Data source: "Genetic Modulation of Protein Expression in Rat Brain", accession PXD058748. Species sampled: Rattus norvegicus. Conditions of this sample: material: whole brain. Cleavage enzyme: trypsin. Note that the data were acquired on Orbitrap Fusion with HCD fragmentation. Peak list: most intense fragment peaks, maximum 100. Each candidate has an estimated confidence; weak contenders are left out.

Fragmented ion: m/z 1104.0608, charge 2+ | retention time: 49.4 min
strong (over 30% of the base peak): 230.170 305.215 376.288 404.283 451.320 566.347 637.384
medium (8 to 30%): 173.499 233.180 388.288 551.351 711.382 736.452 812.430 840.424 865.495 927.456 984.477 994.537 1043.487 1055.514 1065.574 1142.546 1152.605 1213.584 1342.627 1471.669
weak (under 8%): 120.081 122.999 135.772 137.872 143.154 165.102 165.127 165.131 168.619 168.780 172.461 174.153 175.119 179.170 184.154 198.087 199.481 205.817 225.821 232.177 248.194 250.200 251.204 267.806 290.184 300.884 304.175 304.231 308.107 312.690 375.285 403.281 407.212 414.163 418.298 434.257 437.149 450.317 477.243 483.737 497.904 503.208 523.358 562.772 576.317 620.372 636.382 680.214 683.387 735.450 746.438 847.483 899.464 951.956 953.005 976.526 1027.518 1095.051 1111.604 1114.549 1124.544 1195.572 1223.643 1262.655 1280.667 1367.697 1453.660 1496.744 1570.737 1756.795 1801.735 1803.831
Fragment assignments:
* 451.320 = y1
* 566.347 = y2
* 637.384 = y3
* 736.452 = y4
* 865.495 = y5
* 994.537 = y6
* 1065.574 = y7
* 1152.605 = y8
* 1223.643 = y9
* 1280.667 = y10
* 1367.697 = y11
* 1496.744 = y12
* 1803.831 = y14
* 404.283 = b1
* 551.351 = b2
* 711.382 = b3
* 840.424 = b4
* 927.456 = b5
* 984.477 = b6
* 1055.514 = b7
* 1142.546 = b8
* 1213.584 = b9
* 1342.627 = b10
* 1471.669 = b11
* 1570.737 = b12
* 1756.795 = b14
* 847.483 = y5-H2O
* 976.526 = y6-H2O
* 1262.655 = y10-H2O
* 1124.544 = b8-H2O
* 1195.572 = b9-H2O
* 1453.660 = b11-H2O
* 376.288 = a1
* 523.358 = a2
* 683.387 = a3
* 812.430 = a4
* 899.464 = a5
* 1027.518 = a7
* 1114.549 = a8
* 1095.051 = parent-H2O++
* 308.107 = internal-FC[+57.0215]
* 437.149 = internal-FC[+57.0215]E
* 120.081 = immonium F
* 305.215 = intact tag
Candidates, best first:
1. [+304.2071]-VFC[+57.0215]ESGASAEEVADK[+304.2071] 99%
Mods: a TMTpro tag on the N-terminus, carbamidomethylation on C3 and a TMTpro tag on K15; Formula: C82[13C]14H153N19[15N]4O33S; Error: -0.1 ppm; Bond coverage: 14 of 14; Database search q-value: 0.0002; Protein match: Threonine synthase-like 1 (Thnsl1, E9PTK4); Position in protein: 201-215; Residues whose order the peaks leave open: none